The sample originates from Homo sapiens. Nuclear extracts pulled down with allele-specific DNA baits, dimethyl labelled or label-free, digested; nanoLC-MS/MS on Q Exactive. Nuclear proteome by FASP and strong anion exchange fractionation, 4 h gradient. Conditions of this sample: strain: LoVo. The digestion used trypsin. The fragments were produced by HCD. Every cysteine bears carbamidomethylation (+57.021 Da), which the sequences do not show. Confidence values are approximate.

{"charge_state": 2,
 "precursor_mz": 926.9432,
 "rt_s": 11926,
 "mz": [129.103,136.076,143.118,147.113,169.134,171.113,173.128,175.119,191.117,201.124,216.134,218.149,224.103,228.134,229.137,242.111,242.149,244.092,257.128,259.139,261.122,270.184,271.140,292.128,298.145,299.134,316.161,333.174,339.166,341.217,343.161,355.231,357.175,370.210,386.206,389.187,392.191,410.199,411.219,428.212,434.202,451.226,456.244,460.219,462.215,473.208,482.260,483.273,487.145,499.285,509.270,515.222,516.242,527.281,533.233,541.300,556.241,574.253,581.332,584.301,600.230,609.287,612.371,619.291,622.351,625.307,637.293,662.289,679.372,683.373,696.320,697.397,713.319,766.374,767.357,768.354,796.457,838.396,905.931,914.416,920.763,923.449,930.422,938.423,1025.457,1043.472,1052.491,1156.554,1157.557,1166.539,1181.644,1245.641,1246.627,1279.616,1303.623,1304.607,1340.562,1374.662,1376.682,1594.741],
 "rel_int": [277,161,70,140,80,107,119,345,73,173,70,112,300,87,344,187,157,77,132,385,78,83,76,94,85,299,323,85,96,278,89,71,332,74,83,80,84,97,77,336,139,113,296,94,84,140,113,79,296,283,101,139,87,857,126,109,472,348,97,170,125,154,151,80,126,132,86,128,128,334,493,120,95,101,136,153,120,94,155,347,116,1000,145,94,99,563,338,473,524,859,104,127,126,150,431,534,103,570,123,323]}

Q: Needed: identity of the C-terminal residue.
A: K (lysine).

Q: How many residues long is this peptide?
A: Residue count: 16.

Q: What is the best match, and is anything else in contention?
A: (carb)-SKGYAFIEFASFEDAK (confidence 90%); else SK(carb)GYAFIEFASFEDAK (confidence 5%)
Too few site-determining ions to place the modification firmly.

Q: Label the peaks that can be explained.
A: 129.103 is y1-H2O | 136.076 is Imm-Y | 147.113 is y1 | 201.124 is y2-NH3 | 218.149 is y2 | 242.111 is b2-NH3 | 259.139 is b2 | 292.128 is int(GYA) | 298.145 is b3-H2O | 299.134 is b3-NH3 | 316.161 is b3 | 333.174 is y3 | 462.215 is y4 | 533.233 is b5-NH3 | 609.287 is y5 | 696.320 is y6 | 767.357 is y7 | 914.416 is y8 | 1025.457 is y9-H2O | 1043.472 is y9 | 1156.554 is y10 | 1157.557 is b10 | 1303.623 is y11 | 1374.662 is y12 | 1594.741 is y14

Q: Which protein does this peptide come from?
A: Nucleolin (NCL, P19338), residues 522 to 537.

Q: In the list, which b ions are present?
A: b2, b3 and b10.

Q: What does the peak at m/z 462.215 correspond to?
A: The signal at m/z 462.215 is annotated y4: the last 4 residues (EDAK), charge 1+.